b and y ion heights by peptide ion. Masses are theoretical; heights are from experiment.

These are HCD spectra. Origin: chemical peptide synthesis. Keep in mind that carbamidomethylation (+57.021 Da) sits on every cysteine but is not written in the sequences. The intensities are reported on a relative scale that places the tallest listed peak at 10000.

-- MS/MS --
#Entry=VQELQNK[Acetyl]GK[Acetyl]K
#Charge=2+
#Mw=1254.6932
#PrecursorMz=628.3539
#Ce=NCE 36
#m/z, Relative intensity, label
147.113, 1899, y1
228.134, 10000, b2
317.218, 2800, y2
357.177, 4700, b3
374.240, 6699, y3
470.248, 800, b8²⁺
544.345, 4299, y4
658.388, 5298, y5
786.447, 2500, y6
882.468, 700, b7
899.531, 4500, y7
1028.573, 5801, y8

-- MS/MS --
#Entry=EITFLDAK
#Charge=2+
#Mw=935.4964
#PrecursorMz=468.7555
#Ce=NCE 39
#m/z, Relative intensity, label
147.113, 3799, y1
218.150, 10000, y2
243.134, 400, b2
333.177, 5400, y3
446.261, 4800, y4
593.329, 2600, y5
694.377, 2200, y6

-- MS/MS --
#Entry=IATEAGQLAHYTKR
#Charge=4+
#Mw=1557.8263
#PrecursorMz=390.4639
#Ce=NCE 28
#m/z, Relative intensity, label
175.119, 2400, y1
185.128, 2300, b2
259.145, 100, y6³⁺
284.166, 200, y4²⁺
286.176, 900, b3
296.840, 300, y7³⁺
303.214, 600, y2
352.696, 6802, y5²⁺
358.533, 200, y9³⁺
382.212, 200, y10³⁺
388.214, 6401, y6²⁺
404.262, 2000, y3
415.219, 2400, b4
444.756, 8501, y7²⁺
458.909, 400, y12³⁺
462.245, 300, b13³⁺
482.588, 100, y13³⁺
486.256, 800, b5
508.785, 1300, y8²⁺
537.296, 6499, y9²⁺
543.277, 400, b6
567.325, 5601, y4
572.815, 10000, y10²⁺
637.336, 4299, y11²⁺
671.336, 200, b7
687.860, 700, y12²⁺
692.865, 400, b13²⁺
704.384, 3201, y5
775.421, 2400, y6
888.505, 800, y7

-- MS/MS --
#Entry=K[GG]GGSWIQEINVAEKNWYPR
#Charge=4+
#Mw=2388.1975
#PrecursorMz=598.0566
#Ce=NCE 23
#m/z, Relative intensity, label
272.172, 400, y2
315.653, 500, b5²⁺
357.188, 100, b3
372.195, 1300, b6²⁺
432.230, 200, y6²⁺
435.235, 600, y3
436.225, 1500, b7²⁺
444.220, 300, b4
463.914, 300, y11³⁺
496.751, 200, y7²⁺
500.746, 1600, b8²⁺
532.270, 1600, y8²⁺
549.614, 1500, y13³⁺
557.288, 500, b9²⁺
581.804, 900, y9²⁺
587.309, 800, y14³⁺
614.309, 900, b10²⁺
621.314, 300, y4
630.299, 9102, b5
638.825, 3999, y10²⁺
652.331, 100, b16³⁺
663.844, 300, b11²⁺
695.367, 4099, y11²⁺
735.357, 200, y5
743.383, 3301, b6
759.889, 7700, y12²⁺
823.918, 10000, y13²⁺
863.452, 200, y6
871.442, 600, b7
880.460, 200, y14²⁺
884.952, 200, b15²⁺
977.992, 100, b16²⁺
1000.485, 700, b8
1063.532, 200, y8

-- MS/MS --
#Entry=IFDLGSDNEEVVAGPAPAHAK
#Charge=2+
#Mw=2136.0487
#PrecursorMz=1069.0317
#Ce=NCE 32
#m/z, Relative intensity, label
147.113, 100, y1
218.150, 500, y2
261.160, 1600, b2
355.209, 2300, y3
376.187, 9102, b3
426.246, 400, y4
489.271, 300, b4
523.299, 8599, y5
546.292, 400, b5
594.336, 600, y6
633.324, 200, b6
691.389, 3899, y7
748.410, 9702, y8
796.389, 200, y16²⁺
819.447, 10000, y9
824.900, 400, y17²⁺
862.394, 300, b8
881.442, 600, y18²⁺
918.516, 7402, y10
938.955, 500, y19²⁺
991.437, 600, b9
1012.490, 400, y20²⁺
1017.584, 3799, y11
1120.479, 600, b10
1146.627, 3101, y12
1219.548, 400, b11
1275.669, 1500, y13
1318.616, 100, b12
1389.712, 2100, y14
1504.739, 1500, y15
1591.771, 1801, y16
1648.792, 3899, y17
1761.877, 500, y18
1876.904, 500, y19

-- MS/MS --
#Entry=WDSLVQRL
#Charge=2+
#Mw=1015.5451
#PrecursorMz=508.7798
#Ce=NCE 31
#m/z, Relative intensity, label
132.102, 500, y1
288.203, 700, y2
302.114, 1899, b2
389.146, 900, b3
416.262, 2400, y3
515.330, 5200, y4
628.414, 2500, y5
715.446, 10000, y6
830.473, 7900, y7
885.458, 600, b7

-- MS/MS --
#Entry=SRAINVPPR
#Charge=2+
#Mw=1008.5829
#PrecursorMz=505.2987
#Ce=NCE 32
#m/z, Relative intensity, label
175.119, 7402, y1
244.140, 2000, b2
272.172, 900, y2
369.224, 6699, y3
468.293, 1700, y4
542.305, 3999, b5
582.336, 4800, y5
641.373, 10000, b6
695.420, 2400, y6
766.457, 7202, y7
835.478, 2600, b8

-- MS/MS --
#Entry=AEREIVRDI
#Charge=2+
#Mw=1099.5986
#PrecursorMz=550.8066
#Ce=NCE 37
#m/z, Relative intensity, label
132.102, 1818, y1
201.087, 4546, b2
247.129, 1818, y2
357.188, 2727, b3
403.230, 1818, y3
427.746, 7271, b7²⁺
450.767, 6362, y7²⁺
485.259, 10000, b8²⁺
486.231, 3635, b4
502.298, 7271, y4
599.315, 7271, b5
615.382, 4546, y5
698.383, 7271, b6
744.425, 7271, y6

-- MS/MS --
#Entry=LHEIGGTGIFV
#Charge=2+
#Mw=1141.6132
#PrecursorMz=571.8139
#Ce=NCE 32
#m/z, Relative intensity, label
118.086, 1500, y1
251.150, 1500, b2
265.155, 9399, y2
380.193, 3601, b3
383.198, 400, b8²⁺
493.277, 1300, b4
550.298, 800, b5
607.320, 800, b6
708.367, 700, b7
765.389, 10000, b8
878.473, 8301, b9
1025.542, 900, b10

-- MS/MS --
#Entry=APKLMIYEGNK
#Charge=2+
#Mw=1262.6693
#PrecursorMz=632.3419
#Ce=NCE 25
#m/z, Relative intensity, label
147.113, 700, y1
169.097, 1801, b2
261.156, 300, y2
297.192, 2400, b3
318.177, 1600, y3
410.276, 3301, b4
447.220, 800, y4
541.317, 1700, b5
548.297, 10000, y9²⁺
596.823, 8398, y10²⁺
610.283, 2400, y5
654.401, 1801, b6
723.367, 2500, y6
817.464, 600, b7
854.408, 6001, y7
946.507, 1000, b8
967.492, 5801, y8
1095.587, 2800, y9
1117.571, 400, b10
1192.639, 200, y10

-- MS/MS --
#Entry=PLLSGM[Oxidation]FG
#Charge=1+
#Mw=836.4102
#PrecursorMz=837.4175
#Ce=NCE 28
#m/z, Relative intensity, label
211.144, 4600, b2
223.108, 1000, y2
324.228, 4099, b3
370.143, 1801, y3
411.260, 6201, b4
427.165, 1200, y4
468.282, 2900, b5
514.197, 7002, y5
615.317, 10000, b6
627.281, 7202, y6
740.365, 1600, y7
762.385, 7998, b7